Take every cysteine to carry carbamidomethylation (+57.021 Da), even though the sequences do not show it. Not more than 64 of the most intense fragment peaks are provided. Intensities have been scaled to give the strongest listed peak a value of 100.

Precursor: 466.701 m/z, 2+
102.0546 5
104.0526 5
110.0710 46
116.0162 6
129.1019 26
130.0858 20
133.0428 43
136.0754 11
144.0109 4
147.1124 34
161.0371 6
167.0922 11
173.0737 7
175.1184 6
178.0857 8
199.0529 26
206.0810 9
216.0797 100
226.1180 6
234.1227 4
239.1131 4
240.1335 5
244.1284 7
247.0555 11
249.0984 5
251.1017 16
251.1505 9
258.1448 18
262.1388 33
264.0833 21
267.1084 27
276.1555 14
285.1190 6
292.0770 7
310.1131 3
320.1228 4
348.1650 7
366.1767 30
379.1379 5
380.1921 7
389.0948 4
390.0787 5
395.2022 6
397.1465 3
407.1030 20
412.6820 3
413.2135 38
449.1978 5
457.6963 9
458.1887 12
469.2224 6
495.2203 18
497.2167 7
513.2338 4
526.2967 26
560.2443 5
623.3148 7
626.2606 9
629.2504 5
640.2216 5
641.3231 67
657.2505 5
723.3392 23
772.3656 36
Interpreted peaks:
102.0546 immonium E
104.0526 immonium M
110.0710 immonium H
129.1019 y1-H2O
130.0858 y1-NH3
133.0428 a1
147.1124 y1
239.1131 int. HE-CO
249.0984 int. HE-H2O
251.1505 int. LH
258.1448 y2-H2O
264.0833 a2
267.1084 int. HE
276.1555 y2
292.0770 b2
320.1228 b5-H2O++
366.1767 int. DLH
380.1921 int. LHE
389.0948 b3-H2O
395.2022 y3-H2O
407.1030 b3
413.2135 y3
457.6963 parent-H2O++
458.1887 parent-NH3++
495.2203 int. DLHE
497.2167 int. MDLH
526.2967 y4
623.3148 y5-H2O
629.2504 a5
641.3231 y5
657.2505 b5
772.3656 y6
Top candidate: CMDLHEK
Confidence: 99%
Also possible: none in contention
Modified residues: only the fixed ones
Matched intensity: 62%
Cleavages seen: 6 of 6
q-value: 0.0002
Stretches of unproven order: none

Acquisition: The study provides deep-scale proteomes of cell lines used in SARS-CoV-2 research (Calu-3, Caco-2, ACE2-transfected A549 and Vero E6) and follows proteome changes in Vero E6 cells on viral infection. It also builds spectral libraries for DIA and PRM assays of SARS-CoV-2 proteins. Peptides were generated by digestion with trypsin. Spectrometer: Orbitrap Fusion Lumos.